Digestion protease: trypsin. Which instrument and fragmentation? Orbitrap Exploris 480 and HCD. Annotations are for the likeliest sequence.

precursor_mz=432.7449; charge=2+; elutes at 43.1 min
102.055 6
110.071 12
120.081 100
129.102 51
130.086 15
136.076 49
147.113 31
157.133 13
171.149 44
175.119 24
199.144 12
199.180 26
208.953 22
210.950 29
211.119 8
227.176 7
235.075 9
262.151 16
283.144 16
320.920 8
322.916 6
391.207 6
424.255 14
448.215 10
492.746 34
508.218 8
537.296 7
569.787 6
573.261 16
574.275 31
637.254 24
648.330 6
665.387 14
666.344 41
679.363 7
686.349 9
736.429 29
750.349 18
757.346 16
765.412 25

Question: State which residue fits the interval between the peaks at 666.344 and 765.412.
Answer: Delta = 99.068; match: valine (V) (residue mass 99.068).

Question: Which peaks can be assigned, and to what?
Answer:
102.06 imm. E
129.10 y1-H2O
130.09 y1-NH3
136.08 imm. Y
147.11 y1
171.15 a2
199.14 b2
648.33 y5-H2O
666.34 y5
765.41 y6

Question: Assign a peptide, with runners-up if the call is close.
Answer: VVEQYVK - 99%

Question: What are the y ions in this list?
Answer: y1, y5 and y6.

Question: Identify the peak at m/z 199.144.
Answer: The ion observed at m/z 199.144 is b2. It represents the first 2 residues (VV), charge 1+.

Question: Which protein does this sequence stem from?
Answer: Single-stranded DNA-binding protein (ssb, Q1MGN0, Rhizobium johnstonii), residues 67 to 73; the same sequence is also encoded elsewhere (other genes: 14).

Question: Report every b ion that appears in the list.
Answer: b2.